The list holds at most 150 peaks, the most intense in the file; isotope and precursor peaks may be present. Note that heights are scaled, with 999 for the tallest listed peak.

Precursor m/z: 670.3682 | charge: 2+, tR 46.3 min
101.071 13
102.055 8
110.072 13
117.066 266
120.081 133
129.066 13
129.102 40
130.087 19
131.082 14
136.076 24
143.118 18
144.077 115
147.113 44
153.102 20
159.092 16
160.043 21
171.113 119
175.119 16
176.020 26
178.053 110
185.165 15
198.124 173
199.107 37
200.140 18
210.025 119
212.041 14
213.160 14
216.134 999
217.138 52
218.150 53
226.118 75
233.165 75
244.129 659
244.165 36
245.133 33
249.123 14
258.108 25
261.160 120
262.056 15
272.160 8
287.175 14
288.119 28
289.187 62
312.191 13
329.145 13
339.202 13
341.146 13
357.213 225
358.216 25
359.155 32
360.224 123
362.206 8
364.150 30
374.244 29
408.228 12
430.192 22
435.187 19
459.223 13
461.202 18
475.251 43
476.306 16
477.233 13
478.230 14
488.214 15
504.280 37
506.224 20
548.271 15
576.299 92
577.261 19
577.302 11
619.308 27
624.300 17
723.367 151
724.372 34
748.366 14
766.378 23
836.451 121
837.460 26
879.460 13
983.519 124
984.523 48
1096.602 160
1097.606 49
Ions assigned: 117.07 [a1+]; 120.08 [immonium F]; 129.10 [y1-H2O+]; 130.09 [y1-NH3+]; 147.11 [y1+]; 185.17 [int(VL-CO)]; 200.14 [y2-H2O+]; 213.16 [int(VL)]; 216.13 [a2+]; 217.14 [a2+ 13C]; 218.15 [y2+]; 226.12 [b2-H2O+]; 233.17 [int(LF-CO)]; 244.13 [b2+]; 245.13 [b2+ 13C]; 249.12 [int(FT)]; 258.11 [int(DAA)]; 261.16 [int(LF)]; 272.16 [y3-NH3+]; 288.12 [int(TDA)]; 289.19 [y3+]; 329.15 [int(DAAA)]; 339.20 [b3-H2O+]; 357.21 [b3+]; 358.22 [b3+ 13C]; 359.16 [int(TDAA)]; 360.22 [y4+]; 362.21 [int(LFT)]; 364.15 [int(FTD)]; 374.24 [int(LFL)]; 408.23 [int(FLF)]; 435.19 [int(FTDA)]; 475.25 [y5+]; 477.23 [int(LFTD)]; 504.28 [b4+]; 576.30 [y6+]; 577.30 [y6+ 13C]; 723.37 [y7+]; 724.37 [y7+ 13C]; 836.45 [y8+]; 837.46 [y8+ 13C]; 983.52 [y9+]; 984.52 [y9+ 13C]; 1096.60 [y10+]; 1097.61 [y10+ 13C]
Best candidate: (+57.02)-SVLFLFTDAAAK
How sure: likely, 65%
Observed mass: 1338.722 Da

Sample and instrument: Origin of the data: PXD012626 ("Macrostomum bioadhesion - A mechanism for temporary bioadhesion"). This sample is of Macrostomum lignano origin. Sample details: strain: DV1; material: adhesive footprints. The digestion used trypsin. Data were collected with HCD fragmentation on Q Exactive.